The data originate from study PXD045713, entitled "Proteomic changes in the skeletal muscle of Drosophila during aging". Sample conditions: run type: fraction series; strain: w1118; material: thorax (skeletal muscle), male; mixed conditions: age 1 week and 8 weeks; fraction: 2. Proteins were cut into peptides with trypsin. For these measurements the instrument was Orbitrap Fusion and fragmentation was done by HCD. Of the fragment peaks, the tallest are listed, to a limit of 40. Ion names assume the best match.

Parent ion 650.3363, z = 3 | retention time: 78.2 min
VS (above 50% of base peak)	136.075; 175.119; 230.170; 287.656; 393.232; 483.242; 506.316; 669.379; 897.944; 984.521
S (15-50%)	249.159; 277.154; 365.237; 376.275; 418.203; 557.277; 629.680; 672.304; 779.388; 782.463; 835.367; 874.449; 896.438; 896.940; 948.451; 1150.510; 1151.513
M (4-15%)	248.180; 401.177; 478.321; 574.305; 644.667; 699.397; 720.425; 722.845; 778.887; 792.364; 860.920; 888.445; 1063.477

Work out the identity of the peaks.
175.119 -> y1 +R, 418.203 -> y3 +NE, 574.305 -> y4 +R, 287.656 -> y4²⁺, 483.242 -> y7²⁺ +LYD, 778.887 -> y12²⁺, 393.232 -> b1 +(+229.16)-Y, 506.316 -> b2 +L, 669.379 -> b3 +Y, 782.463 -> b4 +L, 984.521 -> b6 +SD, 401.177 -> y3-NH3, 557.277 -> y4-NH3, 672.304 -> y5-NH3, 835.367 -> y6-NH3, 948.451 -> y7-NH3, 1063.477 -> y8-NH3, 1150.510 -> y9-NH3, 365.237 -> a1, 478.321 -> a2, 249.159 -> int(LY-CO), 277.154 -> int(LY), 136.075 -> immonium Y, 230.170 -> tag ion, 1151.513 -> y9-NH3 M+1

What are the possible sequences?
(+229.16)-YLYLSDLYDRNER, probability 0.99

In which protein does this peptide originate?
Malic enzyme (Men-b, E1JIZ4), residues 110 to 122.

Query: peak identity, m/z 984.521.
At m/z 984.521 the ion is b6, which denotes the first 6 residues (YLYLSD), charge 1+.

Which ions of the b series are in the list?
b1, b2, b3, b4 and b6.